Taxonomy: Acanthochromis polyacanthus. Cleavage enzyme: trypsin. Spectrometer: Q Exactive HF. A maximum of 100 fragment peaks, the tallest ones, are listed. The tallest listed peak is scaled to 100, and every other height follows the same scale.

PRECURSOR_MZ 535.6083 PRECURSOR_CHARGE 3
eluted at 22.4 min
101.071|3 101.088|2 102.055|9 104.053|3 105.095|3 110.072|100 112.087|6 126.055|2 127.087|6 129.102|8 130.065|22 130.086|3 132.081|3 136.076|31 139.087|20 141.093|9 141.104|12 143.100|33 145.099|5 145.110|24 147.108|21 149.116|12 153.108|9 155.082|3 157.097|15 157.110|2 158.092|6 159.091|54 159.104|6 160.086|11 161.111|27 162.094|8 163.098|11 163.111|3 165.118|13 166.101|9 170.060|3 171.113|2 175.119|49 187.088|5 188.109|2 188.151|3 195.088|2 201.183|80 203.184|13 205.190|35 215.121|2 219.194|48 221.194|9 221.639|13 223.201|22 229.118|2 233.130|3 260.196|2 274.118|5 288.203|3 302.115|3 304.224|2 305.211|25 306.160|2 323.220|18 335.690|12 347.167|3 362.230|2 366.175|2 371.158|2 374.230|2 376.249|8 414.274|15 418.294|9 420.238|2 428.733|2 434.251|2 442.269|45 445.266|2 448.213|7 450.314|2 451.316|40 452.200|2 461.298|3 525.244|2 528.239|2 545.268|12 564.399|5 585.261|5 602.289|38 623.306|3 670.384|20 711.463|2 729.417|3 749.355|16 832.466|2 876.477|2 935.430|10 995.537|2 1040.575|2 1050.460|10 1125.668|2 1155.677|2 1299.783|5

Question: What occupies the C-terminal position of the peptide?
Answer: Arginine, symbol R.

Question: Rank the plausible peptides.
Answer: [iTRAQ8plex]-HIDWFGPTGDR
Confidence: near certain
Alternatives: -

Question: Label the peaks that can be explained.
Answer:
ion	m/z
imm. H	110.072
imm. R-NH3	112.087
y1-H2O	157.110
y1-NH3	158.092
imm. W	159.091
y1	175.119
b1^2	221.639
whole tag	305.211
b3^2	335.690
y3	347.167
y7-H2O^2	366.175
a1	414.274
b4^2	428.733
b1	442.269
y4	448.213
y5-NH3	528.239
y5	545.268
y6-NH3	585.261
y6	602.289
b3	670.384
y7	749.355
y8	935.430
y9	1050.460

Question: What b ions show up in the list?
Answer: b1, b3 and b4.

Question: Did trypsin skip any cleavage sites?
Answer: Count: 0.

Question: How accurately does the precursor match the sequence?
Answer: With a calculated m/z of 535.6089, the error comes to -1.2 ppm.

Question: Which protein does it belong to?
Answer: Neural cell adhesion molecule 1b (A0A3Q1GY80), residues 49 to 59 (other genes whose proteins hold it: 7).